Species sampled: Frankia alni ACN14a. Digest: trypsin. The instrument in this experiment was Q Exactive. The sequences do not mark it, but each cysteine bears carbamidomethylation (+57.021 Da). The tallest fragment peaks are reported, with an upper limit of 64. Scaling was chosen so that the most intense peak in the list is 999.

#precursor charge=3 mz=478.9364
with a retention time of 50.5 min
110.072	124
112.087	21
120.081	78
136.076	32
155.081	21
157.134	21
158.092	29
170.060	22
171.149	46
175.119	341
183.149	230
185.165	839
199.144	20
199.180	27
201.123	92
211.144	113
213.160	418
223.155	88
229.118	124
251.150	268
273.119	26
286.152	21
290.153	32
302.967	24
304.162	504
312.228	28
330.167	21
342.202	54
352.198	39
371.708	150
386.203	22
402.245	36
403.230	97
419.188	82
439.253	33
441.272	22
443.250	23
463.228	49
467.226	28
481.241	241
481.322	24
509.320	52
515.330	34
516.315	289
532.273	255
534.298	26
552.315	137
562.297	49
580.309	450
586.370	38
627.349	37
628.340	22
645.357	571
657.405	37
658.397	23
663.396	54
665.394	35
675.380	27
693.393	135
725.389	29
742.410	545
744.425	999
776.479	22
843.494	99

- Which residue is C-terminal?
  Arginine, R.

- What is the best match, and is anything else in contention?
  HLTEVLPLLDER
Estimated confidence: 0.99

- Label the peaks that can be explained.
  175.119 = y1, 304.162 = y2, 419.188 = y3, 532.273 = y4, 645.357 = y5, 742.410 = y6, 371.708 = y6^2, 251.150 = b2, 352.198 = b3, 481.241 = b4, 580.309 = b5, 693.393 = b6, 158.092 = y1-NH3, 286.152 = y2-H2O, 627.349 = y5-H2O, 725.389 = y6-NH3, 463.228 = b4-H2O, 562.297 = b5-H2O, 675.380 = b6-H2O, 223.155 = a2, 552.315 = a5, 665.394 = a6, 183.149 = internal LP-CO, 185.165 = internal VL-CO, 201.123 = internal EV-CO, 211.144 = internal LP, 213.160 = internal VL, 229.118 = internal EV, 330.167 = internal TEV, 342.202 = internal EVL, 439.253 = internal EVLP, 443.250 = internal LTEV, 110.072 = immonium H, 112.087 = immonium R-NH3
Apparently also in the isolation window: RVGPVPGLAAILNR/3 at m/z 478.30, with 402.245 = y3, 509.320 = b5, 515.330 = y4, 586.370 = y5, 657.405 = y6, 663.396 = b7, 776.479 = b8